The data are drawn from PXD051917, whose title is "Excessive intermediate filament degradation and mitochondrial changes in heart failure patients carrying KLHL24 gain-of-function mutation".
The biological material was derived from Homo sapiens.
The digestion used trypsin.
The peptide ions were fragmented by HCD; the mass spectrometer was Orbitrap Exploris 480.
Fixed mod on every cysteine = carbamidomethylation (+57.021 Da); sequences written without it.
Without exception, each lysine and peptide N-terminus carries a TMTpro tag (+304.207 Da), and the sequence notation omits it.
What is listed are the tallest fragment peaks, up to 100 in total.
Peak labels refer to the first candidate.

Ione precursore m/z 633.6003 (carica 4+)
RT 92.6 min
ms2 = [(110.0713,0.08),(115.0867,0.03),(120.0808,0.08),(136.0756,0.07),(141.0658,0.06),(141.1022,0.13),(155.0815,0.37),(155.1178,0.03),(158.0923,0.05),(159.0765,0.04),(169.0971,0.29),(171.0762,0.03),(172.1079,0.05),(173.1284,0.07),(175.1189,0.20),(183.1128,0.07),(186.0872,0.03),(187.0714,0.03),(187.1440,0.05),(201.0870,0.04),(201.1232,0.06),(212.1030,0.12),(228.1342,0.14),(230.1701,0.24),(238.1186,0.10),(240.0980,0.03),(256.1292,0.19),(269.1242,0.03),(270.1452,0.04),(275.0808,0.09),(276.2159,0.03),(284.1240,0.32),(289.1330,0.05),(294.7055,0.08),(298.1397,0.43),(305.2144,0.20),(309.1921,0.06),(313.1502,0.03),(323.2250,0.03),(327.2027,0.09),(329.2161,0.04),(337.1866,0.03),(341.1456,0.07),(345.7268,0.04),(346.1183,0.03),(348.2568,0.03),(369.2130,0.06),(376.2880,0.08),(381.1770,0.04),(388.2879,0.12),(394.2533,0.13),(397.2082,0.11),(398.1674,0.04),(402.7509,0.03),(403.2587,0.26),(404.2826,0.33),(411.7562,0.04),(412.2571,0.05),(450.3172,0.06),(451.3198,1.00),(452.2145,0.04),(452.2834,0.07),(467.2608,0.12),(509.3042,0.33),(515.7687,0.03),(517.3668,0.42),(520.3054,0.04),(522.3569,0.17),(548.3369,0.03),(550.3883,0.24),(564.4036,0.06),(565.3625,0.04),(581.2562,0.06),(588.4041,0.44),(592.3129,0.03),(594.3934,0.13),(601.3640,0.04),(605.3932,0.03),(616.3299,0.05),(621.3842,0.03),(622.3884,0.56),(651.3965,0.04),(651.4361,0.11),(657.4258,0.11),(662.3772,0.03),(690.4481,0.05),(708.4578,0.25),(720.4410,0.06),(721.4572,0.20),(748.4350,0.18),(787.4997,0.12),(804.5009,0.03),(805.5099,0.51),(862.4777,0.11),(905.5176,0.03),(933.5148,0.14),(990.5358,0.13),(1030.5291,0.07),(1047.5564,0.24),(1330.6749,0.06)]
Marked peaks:
451.3198: y1
550.3883: y2
651.4361: y3
708.4578: y4
805.5099: y5
403.2587: y5(2+)
601.3640: y9(2+)
404.2826: b1
517.3668: b2
588.4041: b3
748.4350: b4
862.4777: b5
933.5148: b6
990.5358: b7
1047.5564: b8
1330.6749: b11
690.4481: y4-H2O
345.7268: y4-H2O(2+)
787.4997: y5-H2O
394.2533: y5-H2O(2+)
1030.5291: b8-NH3
376.2880: a1
720.4410: a4
905.5176: a6
141.0658: int GT-H2O
141.1022: int PA-CO
155.0815: int GP
158.0923: int NA-CO
159.0765: int GT
169.0971: int PA
173.1284: int TV-CO
183.1128: int TV-H2O
186.0872: int NA
187.0714: int GE
201.0870: int AE
201.1232: int TV
212.1030: int GGP
238.1186: int PGT-H2O
256.1292: int PGT
269.1242: int GGPG
275.0808: int CN
284.1240: int PGE
298.1397: int EPA
341.1456: int GPGE
346.1183: int ACN
381.1770: int PGEP
397.2082: int PAEV
452.2145: int PGEPA
581.2562: int PGEPAE
305.2144: cleaved tag
Plausible peptides:
  VLACNAGGPGEPAEVPGTVK, very high, 99%
Modifications: only the fixed ones | Molecular formula: C98[13C]14H185N25[15N]4O34S | Calculated monoisotopic mass: 2530.3711 Da | Precursor error: +0.4 ppm | Bonds covered: 14 of 19 | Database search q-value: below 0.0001 | Protein: Titin (TTN, Q8WZ42) | Precursor neutral mass: 2530.372 Da | Stretches of unproven order: P9-E11, P12-V15